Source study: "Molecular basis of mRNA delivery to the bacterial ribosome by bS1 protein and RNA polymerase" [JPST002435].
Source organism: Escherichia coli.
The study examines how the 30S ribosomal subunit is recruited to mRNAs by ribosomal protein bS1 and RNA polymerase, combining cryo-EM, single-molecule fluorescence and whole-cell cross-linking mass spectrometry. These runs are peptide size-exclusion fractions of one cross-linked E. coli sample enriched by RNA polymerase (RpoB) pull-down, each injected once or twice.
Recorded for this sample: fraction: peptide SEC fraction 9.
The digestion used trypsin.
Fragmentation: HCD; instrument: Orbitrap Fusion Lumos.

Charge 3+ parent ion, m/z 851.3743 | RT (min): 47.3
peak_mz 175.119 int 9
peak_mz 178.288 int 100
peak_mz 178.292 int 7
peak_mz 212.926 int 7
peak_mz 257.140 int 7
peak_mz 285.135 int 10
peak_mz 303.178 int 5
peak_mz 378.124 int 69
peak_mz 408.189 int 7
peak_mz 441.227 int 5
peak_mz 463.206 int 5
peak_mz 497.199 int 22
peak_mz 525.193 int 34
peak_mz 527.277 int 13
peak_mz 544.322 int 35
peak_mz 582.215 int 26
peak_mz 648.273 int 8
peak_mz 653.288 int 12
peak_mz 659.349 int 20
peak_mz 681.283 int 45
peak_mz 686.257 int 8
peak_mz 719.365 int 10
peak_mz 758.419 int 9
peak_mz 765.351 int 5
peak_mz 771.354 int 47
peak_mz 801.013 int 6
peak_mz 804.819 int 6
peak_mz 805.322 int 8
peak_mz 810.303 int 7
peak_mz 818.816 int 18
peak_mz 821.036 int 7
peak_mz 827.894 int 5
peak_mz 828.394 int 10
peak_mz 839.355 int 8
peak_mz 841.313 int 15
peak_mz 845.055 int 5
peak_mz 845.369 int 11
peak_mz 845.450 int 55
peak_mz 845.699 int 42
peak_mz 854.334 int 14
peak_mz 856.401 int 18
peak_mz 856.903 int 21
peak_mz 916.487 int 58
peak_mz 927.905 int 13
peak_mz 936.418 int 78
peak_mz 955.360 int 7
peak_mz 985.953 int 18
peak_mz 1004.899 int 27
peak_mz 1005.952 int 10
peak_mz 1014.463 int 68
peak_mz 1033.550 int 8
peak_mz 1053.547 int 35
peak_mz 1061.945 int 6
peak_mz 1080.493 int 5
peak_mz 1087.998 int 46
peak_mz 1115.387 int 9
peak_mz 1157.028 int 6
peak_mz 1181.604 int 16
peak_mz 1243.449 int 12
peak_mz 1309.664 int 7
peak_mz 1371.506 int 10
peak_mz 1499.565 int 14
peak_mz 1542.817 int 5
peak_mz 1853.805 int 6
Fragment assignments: 175.119 [y1], 257.140 [int HF-CO], 285.135 [int HF], 303.178 [y2], 378.124 [b3], 441.227 [int HFGV], 497.199 [a4], 525.193 [b4], 527.277 [y9^2], 544.322 [y4], 582.215 [b5], 653.288 [a6], 659.349 [y5], 681.283 [b6], 686.257 [b12^2], 719.365 [y12^2], 758.419 [y6], 771.354 [y20^3], 810.303 [b14-NH3^2], 818.816 [b14^2], 827.894 [y14^2], 828.394 [y14^2 isotope], 841.313 [b7], 845.369 [precursor-H2O^3], 845.450 [y7], 845.699 [precursor-NH3^3], 854.334 [b15^2], 856.401 [y15^2], 856.903 [y15^2 isotope], 916.487 [y8], 927.905 [y16-NH3^2], 936.418 [y16^2], 955.360 [b9], 985.953 [y17^2], 1004.899 [b18^2], 1005.952 [y18-NH3^2], 1014.463 [y18^2], 1053.547 [y9], 1087.998 [y19^2], 1115.387 [b10], 1181.604 [y10], 1243.449 [b11], 1309.664 [y11], 1371.506 [b12], 1499.565 [b13], 1853.805 [y16-H2O]
Proposed sequence: C[Pyro-carbamidomethyl]PHFGVC[Carbamidomethyl]GGC[Carbamidomethyl]QQQHASVDLQQR
Confidence in the match: 70%